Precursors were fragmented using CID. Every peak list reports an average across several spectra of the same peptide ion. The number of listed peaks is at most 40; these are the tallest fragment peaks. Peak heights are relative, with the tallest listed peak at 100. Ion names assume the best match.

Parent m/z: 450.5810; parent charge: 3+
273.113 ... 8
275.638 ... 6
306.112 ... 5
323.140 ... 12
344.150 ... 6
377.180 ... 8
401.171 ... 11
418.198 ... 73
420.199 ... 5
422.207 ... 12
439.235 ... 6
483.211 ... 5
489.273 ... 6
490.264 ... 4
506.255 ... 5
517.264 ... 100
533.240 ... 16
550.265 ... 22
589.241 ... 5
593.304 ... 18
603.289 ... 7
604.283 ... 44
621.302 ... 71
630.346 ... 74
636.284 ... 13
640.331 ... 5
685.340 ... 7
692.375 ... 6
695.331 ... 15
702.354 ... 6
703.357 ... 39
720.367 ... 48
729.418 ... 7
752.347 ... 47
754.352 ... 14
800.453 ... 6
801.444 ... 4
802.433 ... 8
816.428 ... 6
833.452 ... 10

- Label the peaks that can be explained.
  418.198 → y4
517.264 → y5 +V
630.346 → y6 +I
729.418 → y7 +V
800.453 → y8 +A
323.140 → b3 +QGH
422.207 → b4 +V
550.265 → b5 +Q
275.638 → b5++
621.302 → b6 +A
720.367 → b7 +V
833.452 → b8 +I
273.113 → y2-NH3
344.150 → y3-NH3
401.171 → y4-NH3
306.112 → b3-NH3
533.240 → b5-NH3
603.289 → b6-H2O
702.354 → b7-H2O
816.428 → b8-NH3
593.304 → a6
692.375 → a7
801.444 → y8 isotope

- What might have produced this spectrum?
  QGHVQAVIVGADR
Confidence: near certain, 99%
Also possible: n/a

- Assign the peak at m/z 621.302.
  For m/z 621.302, the assignment is b6: the first 6 residues (QGHVQA), charge 1+.